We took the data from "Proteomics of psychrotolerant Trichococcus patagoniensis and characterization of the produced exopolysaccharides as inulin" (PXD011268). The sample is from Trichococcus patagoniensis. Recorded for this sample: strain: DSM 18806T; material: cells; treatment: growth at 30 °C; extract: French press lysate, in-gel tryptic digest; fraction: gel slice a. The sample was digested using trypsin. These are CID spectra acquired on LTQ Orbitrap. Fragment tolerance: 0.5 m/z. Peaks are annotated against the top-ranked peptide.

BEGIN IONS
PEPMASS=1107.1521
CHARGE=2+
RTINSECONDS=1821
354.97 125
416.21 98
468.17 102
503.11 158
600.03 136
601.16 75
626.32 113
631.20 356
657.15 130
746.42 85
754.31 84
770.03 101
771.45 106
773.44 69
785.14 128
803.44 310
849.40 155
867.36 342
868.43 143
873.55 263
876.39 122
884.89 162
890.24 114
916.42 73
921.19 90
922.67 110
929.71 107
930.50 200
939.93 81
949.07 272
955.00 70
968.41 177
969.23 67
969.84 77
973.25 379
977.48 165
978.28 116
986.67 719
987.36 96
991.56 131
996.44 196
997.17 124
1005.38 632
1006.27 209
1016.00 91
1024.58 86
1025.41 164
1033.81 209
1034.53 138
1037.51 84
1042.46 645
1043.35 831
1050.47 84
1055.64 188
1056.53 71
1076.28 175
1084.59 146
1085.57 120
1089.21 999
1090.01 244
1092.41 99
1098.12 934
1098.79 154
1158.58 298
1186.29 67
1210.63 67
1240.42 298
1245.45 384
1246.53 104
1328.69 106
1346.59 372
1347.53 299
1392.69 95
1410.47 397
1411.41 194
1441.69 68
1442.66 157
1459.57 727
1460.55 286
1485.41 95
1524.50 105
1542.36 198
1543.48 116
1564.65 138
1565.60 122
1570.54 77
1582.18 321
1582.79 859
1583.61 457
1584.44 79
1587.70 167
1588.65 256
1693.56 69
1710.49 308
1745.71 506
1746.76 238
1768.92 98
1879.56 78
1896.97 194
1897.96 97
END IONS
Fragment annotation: 354.97 [b(3)] | 416.21 [y(4)] | 468.17 [b(4)] | 503.11 [y(5)] | 626.32 [b(6)] | 631.20 [y(6)] | 746.42 [y(7)] | 754.31 [b(7)] | 785.14 [y(8)-18 or y(16)-18^2] | 803.44 [y(8)] | 849.40 [b(8)-18] | 867.36 [b(8)] | 868.43 [b(8) isotope] | 873.55 [y(18)^2] | 916.42 [y(9)] | 949.07 [b(19)^2] | 968.41 [b(9)] | 969.23 [b(9) isotope] | 973.25 [y(10)] | 986.67 [y(20)^2] | 1005.38 [b(20)^2] | 1037.51 [b(10)-18] | 1050.47 [y(21)^2] | 1055.64 [b(10)] | 1056.53 [b(10) isotope] | 1098.12 [p-18^2] | 1158.58 [y(12)] | 1240.42 [b(12)] | 1245.45 [y(13)] | 1246.53 [y(13) isotope] | 1346.59 [y(14)] | 1347.53 [y(14) isotope] | 1392.69 [b(14)-18] | 1410.47 [b(14)] | 1411.41 [b(14) isotope] | 1441.69 [y(15)-18] | 1442.66 [y(15)-17] | 1459.57 [y(15)] | 1460.55 [y(15) isotope] | 1564.65 [b(16)-18] | 1570.54 [y(16)-17] | 1582.79 [b(16)] | 1583.61 [b(16) isotope] | 1587.70 [y(16)] | 1693.56 [b(17)-17] | 1745.71 [y(18)] | 1746.76 [y(18) isotope] | 1896.97 [b(19)] | 1897.96 [b(19) isotope]
Best candidate: IQLIGTKLTSGQGIGDKSVIGK
Match probability: 0.99
Runners-up: none found
Chemical formula: C97H173N27O31
Calculated mass: 2212.2791 Da
Mass error: +4.8 ppm
Intensity explained: 59%
Cleavages seen: 18 of 21
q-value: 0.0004
Protein match: Pyruvate kinase (C8U37_10753, A0A2T5ILI6)
Taxon: Trichococcus patagoniensis
Order not fixed by the main ion series: G5-T6, G11-Q12, G21-K22